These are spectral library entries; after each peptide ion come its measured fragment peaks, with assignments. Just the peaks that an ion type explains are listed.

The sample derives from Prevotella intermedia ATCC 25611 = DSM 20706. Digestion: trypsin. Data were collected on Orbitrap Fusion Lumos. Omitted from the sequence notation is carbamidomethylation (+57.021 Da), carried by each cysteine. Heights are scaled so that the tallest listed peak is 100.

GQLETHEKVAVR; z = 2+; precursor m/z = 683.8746
110.071, int 37.74 <Imm-H>
169.060, int 19.40 <b2-NH3>
175.118, int 40.28 <y1>
186.087, int 100.00 <b2>
215.139, int 9.13 <internal-LE-CO>
239.114, int 16.03 <internal-TH>
243.134, int 10.18 <internal-LE>
249.098, int 8.48 <internal-HE-H2O>
267.108, int 26.10 <internal-HE>
299.171, int 35.45 <b3>
345.224, int 23.06 <y3>
419.748, int 23.99 <y7^2>
444.292, int 18.92 <y4>
470.272, int 39.14 <y8^2>
525.789, int 9.88 <y9-H2O^2>
534.793, int 15.38 <y9^2>
572.388, int 32.25 <y5>
591.336, int 59.33 <y10^2>
648.314, int 6.63 <b6-H2O>
674.870, int 22.08 <parent-H2O^2>
675.368, int 27.25 <parent-NH3^2>
701.430, int 66.21 <y6>
795.361, int 10.12 <b7>
838.489, int 57.86 <y7>
923.456, int 8.39 <b8>
939.537, int 75.05 <y8>
1068.581, int 60.84 <y9>
1181.665, int 40.38 <y10>
1192.637, int 10.72 <b11>
ID confidence: near certain

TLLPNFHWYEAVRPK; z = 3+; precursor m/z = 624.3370
110.071, int 12.54 <Imm-H>
120.081, int 12.48 <Imm-F>
129.102, int 16.28 <y1-H2O>
130.086, int 6.79 <y1-NH3>
136.076, int 18.76 <Imm-Y>
147.113, int 14.70 <y1>
187.144, int 100.00 <a2>
199.180, int 10.36 <internal-LL-CO>
212.103, int 10.14 <internal-PN>
215.139, int 69.34 <b2>
227.176, int 6.42 <internal-LL>
244.165, int 6.59 <y2>
359.172, int 9.86 <internal-PNF>
496.230, int 14.47 <internal-PNFH>
515.264, int 7.32 <y12^3>
570.372, int 12.39 <y5>
593.311, int 9.25 <y9^2>
666.845, int 7.76 <y10^2>
682.311, int 5.48 <internal-PNFHW>
699.413, int 10.81 <y6>
723.867, int 10.46 <y11^2>
763.883, int 7.67 <y12-NH3^2>
764.381, int 8.47 <y12-NH3^2 13C>
772.393, int 97.61 <y12^2>
828.934, int 38.50 <y13^2>
862.476, int 33.13 <y7>
1048.555, int 35.08 <y8>
1185.611, int 15.86 <y9>
ID confidence: near certain

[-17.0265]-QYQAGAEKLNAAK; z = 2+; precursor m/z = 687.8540
101.070, int 27.91 <Imm-Q>
129.065, int 4.57 <internal-AG>
129.102, int 45.31 <y1-H2O>
130.086, int 16.87 <y1-NH3>
136.075, int 12.44 <Imm-Y>
147.112, int 31.91 <y1>
200.103, int 3.40 <internal-QA>
200.139, int 3.60 <y2-H2O>
218.149, int 19.38 <y2>
240.134, int 6.43 <internal-EK-H2O>
247.107, int 26.29 <a2>
258.145, int 4.71 <internal-EK>
275.102, int 24.23 <b2>
289.186, int 11.43 <y3>
292.129, int 12.59 <internal-YQ>
299.171, int 3.76 <internal-LNA>
329.145, int 3.87 <internal-AGAE>
375.166, int 5.65 <a3>
386.203, int 9.22 <y4-NH3>
403.161, int 100.00 <b3>
403.230, int 20.73 <y4>
451.259, int 9.55 <y9^2>
474.198, int 19.48 <b4>
486.777, int 14.44 <y10^2>
499.289, int 5.98 <y5-NH3>
516.314, int 15.22 <y5>
531.220, int 22.33 <b5>
542.297, int 12.88 <y11-NH3^2>
602.257, int 6.64 <b6>
644.408, int 12.61 <y6>
679.341, int 7.71 <parent-NH3^2>
679.846, int 8.08 <parent-NH3^2 13C>
773.452, int 14.31 <y7>
844.487, int 15.04 <y8>
884.485, int 3.22 <y9-NH3>
901.510, int 42.70 <y9>
955.528, int 3.46 <y10-NH3>
972.548, int 28.93 <y10>
1086.524, int 6.92 <b10>
1157.561, int 4.72 <b11>
ID confidence: near certain

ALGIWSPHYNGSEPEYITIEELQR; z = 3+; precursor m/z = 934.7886
110.071, int 11.38 <Imm-H>
136.075, int 39.97 <Imm-Y>
157.133, int 25.63 <a2>
159.091, int 18.23 <Imm-W>
175.118, int 33.96 <y1>
185.128, int 24.23 <b2>
242.150, int 32.37 <b3>
390.166, int 21.78 <internal-PEY>
545.304, int 18.51 <y4>
674.346, int 36.94 <y5>
787.430, int 29.17 <y6>
862.464, int 12.79 <b8>
870.467, int 24.82 <y7-H2O>
888.478, int 100.00 <y7>
1001.562, int 39.21 <y8>
1164.625, int 30.86 <y9>
1293.659, int 15.22 <y10>
1390.719, int 35.13 <y11>
1412.659, int 21.78 <b13>
ID confidence: very likely

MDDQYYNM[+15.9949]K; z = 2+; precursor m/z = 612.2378
104.052, int 81.47 <Imm-M>
129.102, int 100.00 <y1-H2O>
130.086, int 23.65 <y1-NH3>
136.075, int 16.25 <Imm-Y>
147.113, int 41.37 <y1>
219.079, int 18.63 <a2>
247.074, int 43.20 <b2>
294.148, int 20.16 <y2>
344.193, int 21.57 <y3-CH4SO>
362.100, int 19.64 <b3>
408.191, int 36.57 <y3>
571.255, int 34.16 <y4>
670.323, int 23.49 <y5-CH4SO>
734.316, int 26.65 <y5>
845.343, int 23.00 <y6-NH3>
913.408, int 20.41 <y7-CH4SO>
1028.432, int 31.44 <y8-CH4SO>
ID confidence: near certain